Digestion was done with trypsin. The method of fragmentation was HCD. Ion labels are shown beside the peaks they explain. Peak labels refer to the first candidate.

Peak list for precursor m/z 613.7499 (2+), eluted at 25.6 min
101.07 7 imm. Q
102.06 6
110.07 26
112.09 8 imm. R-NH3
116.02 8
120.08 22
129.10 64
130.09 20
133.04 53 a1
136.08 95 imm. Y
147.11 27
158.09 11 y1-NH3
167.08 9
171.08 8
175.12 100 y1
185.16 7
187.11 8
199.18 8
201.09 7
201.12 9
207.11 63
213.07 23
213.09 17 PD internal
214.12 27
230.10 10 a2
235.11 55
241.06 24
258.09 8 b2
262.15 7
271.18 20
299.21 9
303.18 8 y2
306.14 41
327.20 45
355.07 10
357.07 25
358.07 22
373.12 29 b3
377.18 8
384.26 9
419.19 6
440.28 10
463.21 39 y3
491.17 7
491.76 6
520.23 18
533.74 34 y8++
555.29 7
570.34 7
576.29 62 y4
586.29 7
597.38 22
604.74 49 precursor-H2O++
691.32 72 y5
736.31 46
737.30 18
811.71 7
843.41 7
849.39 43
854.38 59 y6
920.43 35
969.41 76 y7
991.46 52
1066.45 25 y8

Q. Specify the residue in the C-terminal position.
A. R = arginine.

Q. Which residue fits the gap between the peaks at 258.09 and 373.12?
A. Gap 115.03: aspartate (D), residue mass 115.03.

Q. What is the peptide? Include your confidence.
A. C(cam)PDYDLC(cam)QR (0.99)